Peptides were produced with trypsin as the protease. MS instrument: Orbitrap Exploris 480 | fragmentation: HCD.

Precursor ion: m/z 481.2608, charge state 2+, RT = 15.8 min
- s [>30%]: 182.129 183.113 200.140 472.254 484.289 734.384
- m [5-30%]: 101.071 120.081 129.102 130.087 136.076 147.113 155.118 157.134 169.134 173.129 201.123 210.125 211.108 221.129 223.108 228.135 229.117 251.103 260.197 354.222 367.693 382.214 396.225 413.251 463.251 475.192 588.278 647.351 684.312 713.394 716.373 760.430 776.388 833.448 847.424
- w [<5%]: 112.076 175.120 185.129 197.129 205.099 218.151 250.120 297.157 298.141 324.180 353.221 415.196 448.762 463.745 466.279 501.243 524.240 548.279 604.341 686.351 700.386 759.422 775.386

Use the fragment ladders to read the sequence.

At charge 2+, a precursor m/z of 481.2608 gives a neutral mass of 960.507 Da.

y ions read from the C-terminal end; the starting point is water plus a proton (19.018):
y1 147.113: +128.095 = K
y2 260.197: +113.084 = L/I
y3 413.251: +153.054 = H(+15.99)
y4 484.289: +71.038 = A
y5 647.351: +163.062 = Y
y6 734.384: +87.033 = S
y7 833.448: +99.064 = V
How far from the last y ion to MH+? 128.07 = Q

It matches QVSYAH(+15.99)LK, which is 960.503 Da by calculation. Telling L from I takes more than these masses.

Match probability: 0.90
Identified fragments: y6 at 734.384; y4 at 484.289; precursor-H2O 2+ at 472.254; a2 at 200.140; imm(Y) at 136.076; y1-H2O at 129.102; y5 at 647.351; internal SY-CO at 223.108; y1 at 147.113; y3 at 413.251; internal SYAH(+15.99) at 475.192; y6 2+ at 367.693; y2 at 260.197; b2-H2O at 210.125; y3-NH3 at 396.225; b2 at 228.135; internal SY at 251.103; a1 at 101.071; y1-NH3 at 130.087; b6-H2O at 684.312; y7 at 833.448; b2-NH3 at 211.108; y6-H2O at 716.373; b3-NH3 at 298.141; internal YAH(+15.99)L at 501.243; b3-H2O at 297.157; y4-H2O at 466.279; y5 2+ at 324.180